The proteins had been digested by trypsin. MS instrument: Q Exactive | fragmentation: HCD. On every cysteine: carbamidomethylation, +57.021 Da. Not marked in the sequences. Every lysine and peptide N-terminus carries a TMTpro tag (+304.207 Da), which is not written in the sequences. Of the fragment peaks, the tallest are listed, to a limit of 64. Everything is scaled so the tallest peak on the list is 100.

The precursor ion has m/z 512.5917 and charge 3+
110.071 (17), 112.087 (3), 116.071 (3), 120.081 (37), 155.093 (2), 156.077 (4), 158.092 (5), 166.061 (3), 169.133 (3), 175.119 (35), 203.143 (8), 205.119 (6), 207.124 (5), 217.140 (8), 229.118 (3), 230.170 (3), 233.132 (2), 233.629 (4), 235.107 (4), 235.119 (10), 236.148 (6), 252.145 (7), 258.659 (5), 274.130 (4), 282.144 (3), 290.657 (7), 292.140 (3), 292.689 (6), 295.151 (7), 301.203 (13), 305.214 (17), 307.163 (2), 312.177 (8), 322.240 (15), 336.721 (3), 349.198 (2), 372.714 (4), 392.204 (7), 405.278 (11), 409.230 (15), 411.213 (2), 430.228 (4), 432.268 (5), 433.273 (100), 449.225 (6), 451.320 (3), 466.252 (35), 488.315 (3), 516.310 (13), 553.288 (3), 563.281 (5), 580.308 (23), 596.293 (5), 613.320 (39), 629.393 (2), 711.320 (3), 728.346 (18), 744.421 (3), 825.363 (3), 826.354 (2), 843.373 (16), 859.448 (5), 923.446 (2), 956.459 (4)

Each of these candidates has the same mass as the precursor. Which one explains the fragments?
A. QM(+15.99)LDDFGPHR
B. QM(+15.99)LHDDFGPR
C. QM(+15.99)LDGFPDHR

Result: A, QM(+15.99)LDDFGPHR. Looking at matched b and y ions, we get 14 for A, 5 for B and 7 for C.

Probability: 99%
Identified fragments: 110.07 -> H immonium, 112.09 -> R-NH3 immonium, 120.08 -> F immonium, 158.09 -> y1-NH3+, 175.12 -> y1+, 205.12 -> y3++, 207.12 -> internal-PH-CO, 229.12 -> internal-LD, 233.63 -> y4++, 235.12 -> internal-PH, 292.14 -> internal-GPH, 295.15 -> y2-NH3+, 305.21 -> cleaved tag, 307.16 -> y5++, 312.18 -> y2+, 392.20 -> y3-NH3+, 405.28 -> a1+, 409.23 -> y3+, 433.27 -> b1+, 449.23 -> y4-NH3+, 466.25 -> y4+, 516.31 -> b2-CH4SO+, 563.28 -> b2-NH3+, 580.31 -> b2+, 596.29 -> y5-NH3+, 613.32 -> y5+, 629.39 -> b3-CH4SO+, 711.32 -> y6-NH3+, 728.35 -> y6+, 744.42 -> b4-CH4SO+, 825.36 -> y7-H2O+, 826.35 -> y7-NH3+, 843.37 -> y7+, 859.45 -> b5-CH4SO+, 923.45 -> b5+, 956.46 -> y8+